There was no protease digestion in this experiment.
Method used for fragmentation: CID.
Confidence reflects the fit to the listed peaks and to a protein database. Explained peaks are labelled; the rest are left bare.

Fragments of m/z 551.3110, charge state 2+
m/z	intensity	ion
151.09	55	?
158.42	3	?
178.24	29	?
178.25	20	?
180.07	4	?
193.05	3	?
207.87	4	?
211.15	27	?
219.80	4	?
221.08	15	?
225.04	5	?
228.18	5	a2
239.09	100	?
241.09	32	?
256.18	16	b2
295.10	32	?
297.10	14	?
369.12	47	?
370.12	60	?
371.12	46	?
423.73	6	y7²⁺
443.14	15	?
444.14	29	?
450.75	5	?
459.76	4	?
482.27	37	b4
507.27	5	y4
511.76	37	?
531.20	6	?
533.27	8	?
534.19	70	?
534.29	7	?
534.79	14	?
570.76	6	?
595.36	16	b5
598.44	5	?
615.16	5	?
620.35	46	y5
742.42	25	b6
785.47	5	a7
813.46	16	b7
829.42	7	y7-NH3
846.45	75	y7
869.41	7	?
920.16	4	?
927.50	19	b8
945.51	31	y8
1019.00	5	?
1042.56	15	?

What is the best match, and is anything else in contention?
RVPELFANR
Certainty: confident

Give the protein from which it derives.
Regulator of chromosome condensation (RCC1, P18754), residues 206 to 214.

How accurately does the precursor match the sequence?
Taking 551.3118 as the calculated m/z, the error equals -1.5 ppm.

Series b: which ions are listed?
b2, b4, b5, b6, b7 and b8.

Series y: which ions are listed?
y4, y5, y7 and y8.